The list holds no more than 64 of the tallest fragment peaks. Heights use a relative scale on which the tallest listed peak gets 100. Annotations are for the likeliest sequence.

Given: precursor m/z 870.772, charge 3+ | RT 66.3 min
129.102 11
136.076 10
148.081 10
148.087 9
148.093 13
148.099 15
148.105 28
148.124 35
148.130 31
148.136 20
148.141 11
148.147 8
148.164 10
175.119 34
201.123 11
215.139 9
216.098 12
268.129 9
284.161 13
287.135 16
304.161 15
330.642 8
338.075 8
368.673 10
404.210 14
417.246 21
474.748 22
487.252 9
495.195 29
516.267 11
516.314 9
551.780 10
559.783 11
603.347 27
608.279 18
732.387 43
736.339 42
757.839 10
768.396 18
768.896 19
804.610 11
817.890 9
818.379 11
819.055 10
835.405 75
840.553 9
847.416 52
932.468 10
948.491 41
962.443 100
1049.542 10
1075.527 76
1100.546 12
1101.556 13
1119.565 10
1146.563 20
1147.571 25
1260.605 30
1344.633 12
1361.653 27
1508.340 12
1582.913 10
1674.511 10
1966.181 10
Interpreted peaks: 175.119: y1 +R | 304.161: y2 +E | 417.246: y3 +I | 516.314: y4 +V | 603.347: y5 +S | 732.387: y6 +E | 847.416: y7 +D | 962.443: y8 +D | 1075.527: y9 +L | 1146.563: y10 +A | 1260.605: y11 +N | 1361.653: y12 +T | 495.195: b4 | 608.279: b5 +I | 736.339: b6 +Q | 368.673: b6++ | 835.405: b7 +V | 948.491: b8 +I | 474.748: b8++ | 1049.542: b9 +T | 768.396: b14++ | 287.135: y2-NH3 | 1344.633: y12-NH3 | 818.379: b7-NH3 | 516.267: b9-H2O++ | 559.783: b10-H2O++ | 201.123: internal SL | 215.139: internal IT | 216.098: internal TN | 768.896: b14++ isotope | 1147.571: y10 isotope
Top hit: NNEHIQVITSLTNALDDESVIER
Confidence: near certain, 99%
Modified residues: none
Elemental formula: C109H180N32O42
Calculated mass: 2609.2933 Da
Explained intensity: 67%
From protein: PTS system mannitol-specific EIICBA component (mtlA, P00550)
Position in protein: 597-619
Organism: Escherichia coli
Measured neutral mass: 2609.294 Da
Order taken from the database: N1-H4, S10-L11

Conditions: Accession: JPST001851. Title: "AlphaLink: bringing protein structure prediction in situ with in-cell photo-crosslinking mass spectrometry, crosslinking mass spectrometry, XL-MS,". The specimen is from Escherichia coli. Escherichia coli K12 cells were grown with the photo-reactive amino acid photo-leucine and UV crosslinked in vivo; the membrane fraction was digested and crosslinked peptides enriched by strong cation exchange and size-exclusion chromatography. The crosslinks serve as distance restraints for AlphaLink, a modified AlphaFold2 that integrates experimental contacts into structure prediction. Experimental condition: run type: fraction series; strain: K12; material: cells; treatment: photo-leucine labelling and in-cell UV crosslinking; dose: 0.75 mM photo-leucine; time: 22 h growth; medium: M9 minimal medium with 0.2% glucose; extract: membrane fraction, crosslinked peptides enriched by SCX and SEC; fraction: SCX20_SEC10. Protein cleavage by trypsin. These spectra were measured on Orbitrap Fusion Lumos.